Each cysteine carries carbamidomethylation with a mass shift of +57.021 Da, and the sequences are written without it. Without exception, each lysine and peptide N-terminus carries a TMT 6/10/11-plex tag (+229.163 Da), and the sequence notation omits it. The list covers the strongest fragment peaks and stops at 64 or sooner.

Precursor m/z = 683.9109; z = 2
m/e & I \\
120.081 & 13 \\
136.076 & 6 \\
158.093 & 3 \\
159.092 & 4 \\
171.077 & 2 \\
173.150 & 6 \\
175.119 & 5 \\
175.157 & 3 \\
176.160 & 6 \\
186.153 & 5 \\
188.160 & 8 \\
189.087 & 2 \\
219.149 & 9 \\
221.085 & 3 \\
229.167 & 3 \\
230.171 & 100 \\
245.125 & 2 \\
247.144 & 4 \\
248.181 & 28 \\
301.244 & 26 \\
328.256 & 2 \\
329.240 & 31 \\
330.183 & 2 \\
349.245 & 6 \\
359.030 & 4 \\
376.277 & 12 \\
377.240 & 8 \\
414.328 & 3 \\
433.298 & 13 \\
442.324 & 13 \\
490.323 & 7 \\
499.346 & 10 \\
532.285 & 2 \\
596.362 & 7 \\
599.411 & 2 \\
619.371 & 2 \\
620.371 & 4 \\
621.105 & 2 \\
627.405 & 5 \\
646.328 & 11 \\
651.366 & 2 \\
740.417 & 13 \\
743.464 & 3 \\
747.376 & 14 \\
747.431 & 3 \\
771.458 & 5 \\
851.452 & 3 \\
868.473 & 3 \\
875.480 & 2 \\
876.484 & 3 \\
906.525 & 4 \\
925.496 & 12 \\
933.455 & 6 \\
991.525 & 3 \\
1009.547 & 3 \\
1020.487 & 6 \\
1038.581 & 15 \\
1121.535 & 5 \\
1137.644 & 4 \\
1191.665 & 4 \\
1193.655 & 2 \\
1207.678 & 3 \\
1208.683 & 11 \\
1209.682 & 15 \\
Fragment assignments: Y immonium 136.076 | cleaved tag 230.171 | a1 301.244 | b1 329.240 | y1 376.277 | a2 414.328 | y2 433.298 | b2 442.324 | b3 499.346 | y3 596.362 | a4 599.411 | b4 627.405 | y5 740.417 | a6 743.464 | b6 771.458 | y6-NH3 851.452 | y6 868.473 | y7 925.496 | y8 1038.581
Peptide call: VLGQGSYGK, secure, 99%
Mods: only the fixed ones | Calculated mass: 1365.8022 Da | Mass error: +3.7 ppm | Share of listed intensity explained: 53% | Backbone bonds with an ion: 7 of 8 | Neutral mass: 1365.807 Da | Stretches of unproven order: G5-S6

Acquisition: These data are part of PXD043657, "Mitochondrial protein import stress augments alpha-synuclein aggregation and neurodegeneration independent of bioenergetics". Species of origin: Mus musculus. Sample details: material: spinal cord, Triton X-100 insoluble fraction; extract: 0.5% Triton X-100 insoluble fraction. Proteins were cut into peptides with trypsin. MS instrument: Orbitrap Fusion Lumos.